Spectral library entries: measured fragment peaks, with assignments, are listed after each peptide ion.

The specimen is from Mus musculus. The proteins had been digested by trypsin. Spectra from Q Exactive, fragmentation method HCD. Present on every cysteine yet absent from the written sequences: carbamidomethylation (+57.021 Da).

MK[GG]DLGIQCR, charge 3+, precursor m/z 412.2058
#1 86.097 <100> (Imm-L/I)
#2 87.056 <10>
#3 91.055 <1>
#4 101.071 <6> (Imm-Q)
#5 104.053 <13> (Imm-M)
#6 110.072 <3>
#7 112.087 <2> (Imm-R-NH3)
#8 115.050 <9>
#9 120.081 <18>
#10 129.066 <2>
#11 129.102 <17>
#12 130.065 <2>
#13 130.086 <6>
#14 133.061 <3>
#15 136.075 <7>
#16 141.102 <8>
#17 143.081 <2>
#18 143.117 <7>
#19 147.113 <6>
#20 154.050 <8>
#21 158.092 <6> (y1-NH3)
#22 166.086 <13>
#23 169.133 <2>
#24 171.077 <5>
#25 173.128 <8>
#26 175.119 <15> (y1)
#27 187.144 <3>
#28 201.123 <3>
#29 204.134 <2>
#30 218.150 <2>
#31 223.103 <6>
#32 223.595 <2> (y3-NH3^2)
#33 235.074 <5>
#34 235.118 <5>
#35 272.171 <2>
#36 287.655 <3>
#37 305.181 <3>
#38 306.674 <2>
#39 316.165 <2>
#40 318.124 <5> (y2-NH3)
#41 332.205 <12>
#42 335.149 <14> (y2)
#43 335.886 <12>
#44 348.202 <2>
#45 383.198 <2>
#46 400.182 <5>
#47 428.169 <2>
#48 445.196 <3> (y3-H2O)
#49 446.180 <12> (y3-NH3)
#50 463.207 <57> (y3)
#51 528.278 <3> (internal K[GG]DLG)
#52 556.273 <3>
#53 576.290 <7> (y4)
#54 602.294 <2> (b4)
#55 621.313 <3>
#56 633.315 <12> (y5)
#57 641.305 <3> (b5-H2O)
#58 659.320 <20> (b5)
#59 731.769 <2>
Confidence: 0.99